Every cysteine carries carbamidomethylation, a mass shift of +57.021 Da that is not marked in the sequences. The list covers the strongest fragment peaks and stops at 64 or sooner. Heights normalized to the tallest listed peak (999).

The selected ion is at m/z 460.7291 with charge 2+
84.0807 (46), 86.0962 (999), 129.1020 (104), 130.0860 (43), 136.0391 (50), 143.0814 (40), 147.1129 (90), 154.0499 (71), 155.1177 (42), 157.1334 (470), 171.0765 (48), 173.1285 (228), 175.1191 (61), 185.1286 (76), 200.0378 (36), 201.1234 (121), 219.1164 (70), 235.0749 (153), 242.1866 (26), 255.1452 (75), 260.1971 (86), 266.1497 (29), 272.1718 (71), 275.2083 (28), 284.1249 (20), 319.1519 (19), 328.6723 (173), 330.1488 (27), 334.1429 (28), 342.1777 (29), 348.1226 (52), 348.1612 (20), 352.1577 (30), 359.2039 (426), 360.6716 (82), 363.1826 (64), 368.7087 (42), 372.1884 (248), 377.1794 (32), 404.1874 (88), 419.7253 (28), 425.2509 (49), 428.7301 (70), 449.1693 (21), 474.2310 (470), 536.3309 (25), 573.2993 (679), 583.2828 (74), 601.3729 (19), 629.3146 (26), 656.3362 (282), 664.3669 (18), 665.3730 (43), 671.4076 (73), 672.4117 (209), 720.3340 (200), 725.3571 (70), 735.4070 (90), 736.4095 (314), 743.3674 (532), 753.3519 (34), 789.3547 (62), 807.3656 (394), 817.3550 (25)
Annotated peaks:
175.1191	y1
272.1718	y2
359.2039	y3
474.2310	y4
573.2993	y5
720.3340	y6
360.6716	y6(2+)
807.3656	y7
404.1874	y7(2+)
201.1234	b2
348.1612	b3
255.1452	y2-NH3
342.1777	y3-NH3
656.3362	y6-CH4SO
328.6723	y6-CH4SO(2+)
352.1577	y6-NH3(2+)
743.3674	y7-CH4SO
789.3547	y7-H2O
372.1884	y7-CH4SO(2+)
330.1488	b3-H2O
173.1285	a2
428.7301	p-CH4SO(2+)
235.0749	int SM[Oxidation]
334.1429	int SM[Oxidation]V
449.1693	int SM[Oxidation]VD
86.0962	Imm-L/I
Peptide: ISM[Oxidation]VDSPR
Assignment confidence: 0.99
Mods: oxidation on M3 | Formula: C37H65N11O14S | Monoisotopic mass: 919.4433 Da | Error: +0.4 ppm | Bond coverage: 7 of 7 | Protein match: Uncharacterized protein (KIW84_043268, A0A9D5AUG2) | Residues the ladder does not order: none

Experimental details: Species: Lathyrus oleraceus. Experimental condition: material: chloroplast membrane fraction; extract: sucrose gradient membrane fraction, in-gel tryptic digest. The peptides result from digestion with trypsin. Run on Orbitrap Eclipse.